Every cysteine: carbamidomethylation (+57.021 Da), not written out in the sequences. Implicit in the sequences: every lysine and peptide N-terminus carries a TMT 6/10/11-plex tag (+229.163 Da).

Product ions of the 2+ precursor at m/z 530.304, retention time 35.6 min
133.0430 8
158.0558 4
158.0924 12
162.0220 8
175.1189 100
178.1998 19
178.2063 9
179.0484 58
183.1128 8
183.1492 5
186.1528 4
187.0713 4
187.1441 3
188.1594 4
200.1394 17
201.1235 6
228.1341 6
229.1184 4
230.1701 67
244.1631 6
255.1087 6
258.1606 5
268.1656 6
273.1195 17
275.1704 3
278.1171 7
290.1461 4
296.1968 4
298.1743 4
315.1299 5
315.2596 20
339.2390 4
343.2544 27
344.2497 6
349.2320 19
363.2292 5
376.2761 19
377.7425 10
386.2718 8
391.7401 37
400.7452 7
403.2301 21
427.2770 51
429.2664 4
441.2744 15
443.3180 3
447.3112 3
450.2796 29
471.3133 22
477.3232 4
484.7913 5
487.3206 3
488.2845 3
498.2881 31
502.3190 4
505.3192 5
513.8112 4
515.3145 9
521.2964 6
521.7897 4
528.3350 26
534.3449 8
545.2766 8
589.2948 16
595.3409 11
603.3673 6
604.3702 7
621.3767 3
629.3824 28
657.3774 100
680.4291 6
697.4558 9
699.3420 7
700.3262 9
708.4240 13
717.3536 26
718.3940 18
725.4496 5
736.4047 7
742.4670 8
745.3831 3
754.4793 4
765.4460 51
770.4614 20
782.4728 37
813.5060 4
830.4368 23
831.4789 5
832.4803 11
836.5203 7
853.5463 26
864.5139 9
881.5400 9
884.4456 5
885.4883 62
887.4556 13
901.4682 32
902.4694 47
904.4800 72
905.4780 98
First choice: LQGEIDR, 50%; else LQGELDR, 50%
Measured neutral mass: 1058.593 Da
Ions assigned (top candidate): 158.0924 = y1-NH3 | 175.1189 = y1 | 230.1701 = intact tag | 273.1195 = y2-NH3 | 290.1461 = y2 | 315.1299 = internal QGE | 315.2596 = a1 | 343.2544 = b1 | 403.2301 = y3 | 443.3180 = a2 | 471.3133 = b2 | 521.2964 = parent-H2O^2 | 521.7897 = parent-NH3^2 | 528.3350 = b3 | 589.2948 = y5 | 629.3824 = a4 | 657.3774 = b4 | 699.3420 = y6-H2O | 700.3262 = y6-NH3 | 717.3536 = y6 | 742.4670 = a5 | 770.4614 = b5 | 885.4883 = b6

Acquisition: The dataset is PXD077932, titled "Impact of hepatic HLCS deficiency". Organism(s): Mus musculus. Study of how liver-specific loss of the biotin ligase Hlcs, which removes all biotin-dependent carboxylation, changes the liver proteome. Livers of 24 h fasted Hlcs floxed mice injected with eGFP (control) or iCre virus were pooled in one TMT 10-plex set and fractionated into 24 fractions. Experimental condition: run type: fraction series; material: liver; genotype: Hlcs floxed; time: 24 h fasted; tmt mix: eGFP-injected control and iCre-injected Hlcs liver knockout; fraction: 23. The digesting enzyme was trypsin. Fragmentation by HCD; spectra measured on Orbitrap Fusion Lumos.